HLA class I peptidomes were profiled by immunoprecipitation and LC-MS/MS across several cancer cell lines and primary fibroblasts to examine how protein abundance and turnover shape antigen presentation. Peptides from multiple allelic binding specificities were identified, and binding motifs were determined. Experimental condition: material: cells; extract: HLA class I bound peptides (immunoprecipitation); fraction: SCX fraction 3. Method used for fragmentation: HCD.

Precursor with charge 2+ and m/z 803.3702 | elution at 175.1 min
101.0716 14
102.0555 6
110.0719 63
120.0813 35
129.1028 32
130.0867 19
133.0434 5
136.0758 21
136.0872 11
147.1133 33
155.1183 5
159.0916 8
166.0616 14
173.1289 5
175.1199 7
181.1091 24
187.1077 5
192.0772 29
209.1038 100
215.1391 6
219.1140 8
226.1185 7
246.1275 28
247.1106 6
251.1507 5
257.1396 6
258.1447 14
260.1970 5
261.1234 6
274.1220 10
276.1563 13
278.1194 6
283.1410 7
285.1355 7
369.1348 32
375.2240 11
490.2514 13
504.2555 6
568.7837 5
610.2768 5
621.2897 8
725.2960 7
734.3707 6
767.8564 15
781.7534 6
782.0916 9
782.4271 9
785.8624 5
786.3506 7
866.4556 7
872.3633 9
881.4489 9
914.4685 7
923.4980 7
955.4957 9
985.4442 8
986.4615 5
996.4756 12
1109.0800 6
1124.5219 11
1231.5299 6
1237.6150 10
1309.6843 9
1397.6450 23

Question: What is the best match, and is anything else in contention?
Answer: AHC[Carbamidomethyl]LQDFLMDVEK
Certainty: confident

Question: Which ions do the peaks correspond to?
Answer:
mz,ion
147.1133,y1
276.1563,y2
375.2240,y3
490.2514,y4
621.2897,y5
734.3707,y6
881.4489,y7
996.4756,y8
1124.5219,y9
1237.6150,y10
1397.6450,y11
767.8564,y12++
209.1038,b2
369.1348,b3
610.2768,b5
725.2960,b6
872.3633,b7
1231.5299,b10
129.1028,y1-H2O
130.0867,y1-NH3
258.1447,y2-H2O
181.1091,a2
246.1275,int(C[Carbamidomethyl]L-CO)
274.1220,int(C[Carbamidomethyl]L)
101.0716,imm. Q
102.0555,imm. E
110.0719,imm. H
120.0813,imm. F
133.0434,imm. C(cam)

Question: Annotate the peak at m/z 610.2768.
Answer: m/z 610.2768: b5, the first 5 residues (AHCLQ), charge 1+.

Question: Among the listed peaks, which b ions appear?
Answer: b2, b3, b5, b6, b7 and b10.

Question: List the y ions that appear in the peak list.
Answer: y1, y2, y3, y4, y5, y6, y7, y8, y9, y10, y11 and y12.

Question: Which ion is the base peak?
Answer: It is b2 at m/z 209.1038: the first 2 residues (AH), charge 1+.